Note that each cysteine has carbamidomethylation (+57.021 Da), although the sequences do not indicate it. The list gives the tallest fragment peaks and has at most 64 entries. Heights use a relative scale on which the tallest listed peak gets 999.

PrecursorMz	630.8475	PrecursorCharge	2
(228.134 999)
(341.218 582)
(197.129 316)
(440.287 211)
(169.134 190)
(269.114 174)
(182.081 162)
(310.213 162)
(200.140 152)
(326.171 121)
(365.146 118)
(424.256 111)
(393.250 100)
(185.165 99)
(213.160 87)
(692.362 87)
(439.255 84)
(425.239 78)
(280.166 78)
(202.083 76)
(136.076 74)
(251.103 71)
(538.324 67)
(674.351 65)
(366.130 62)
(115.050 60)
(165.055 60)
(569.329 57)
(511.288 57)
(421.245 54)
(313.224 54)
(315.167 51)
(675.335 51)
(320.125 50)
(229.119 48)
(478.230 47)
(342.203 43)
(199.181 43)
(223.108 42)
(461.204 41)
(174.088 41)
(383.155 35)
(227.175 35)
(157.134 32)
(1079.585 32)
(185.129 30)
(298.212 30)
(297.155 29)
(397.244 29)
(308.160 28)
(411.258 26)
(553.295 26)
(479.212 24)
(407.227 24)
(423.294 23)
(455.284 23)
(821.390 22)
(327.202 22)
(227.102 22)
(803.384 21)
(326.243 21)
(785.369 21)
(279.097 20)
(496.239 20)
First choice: [Carbamyl]-ALLVEPVINSY (0.99)
Elemental formula: C58H93N13O18 | Theoretical neutral mass: 1259.6762 Da | Mass error: +3.4 ppm | Bonds covered: 9 of 10 | Species: Homo sapiens | Precursor neutral mass: 1259.680 Da | Order not fixed by the main ion series: P6-V7
Peak labels: 182.081 (y1); 269.114 (y2); 383.155 (y3); 496.239 (y4); 692.362 (y6); 115.050 (b1); 228.134 (b2); 341.218 (b3); 440.287 (b4); 569.329 (b5); 251.103 (y2-18); 365.146 (y3-18); 366.130 (y3-17); 478.230 (y4-18); 479.212 (y4-17); 674.351 (y6-18); 675.335 (y6-17); 200.140 (a2); 313.224 (a3); 169.134 (PV-28 internal); 174.088 (NS-28 internal); 185.165 (LV-28 internal); 197.129 (PV internal); 199.181 (LL-28 internal); 202.083 (NS internal); 213.160 (LV internal); 227.102 (EP internal); 227.175 (LL internal); 229.119 (VE internal); 297.155 (INS-18 internal); 308.160 (VEP-18 internal); 310.213 (PVI internal); 315.167 (INS internal); 326.171 (VEP internal); 326.243 (LLV internal); 327.202 (VIN internal); 342.203 (LVE internal); 424.256 (PVIN internal); 425.239 (VEPV internal); 439.255 (LVEP internal); 455.284 (LLVE internal); 511.288 (PVINS internal); 136.076 (Y immonium)

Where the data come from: The sample analysed here came from Homo sapiens. Sample conditions: clinical group: histologically normal; time: fetal; material: placenta; extract: basic reversed-phase peptide fractionation; method: basic reversed-phase fractionation, LTQ Orbitrap Elite; fraction: 20. The spectra were recorded with HCD fragmentation.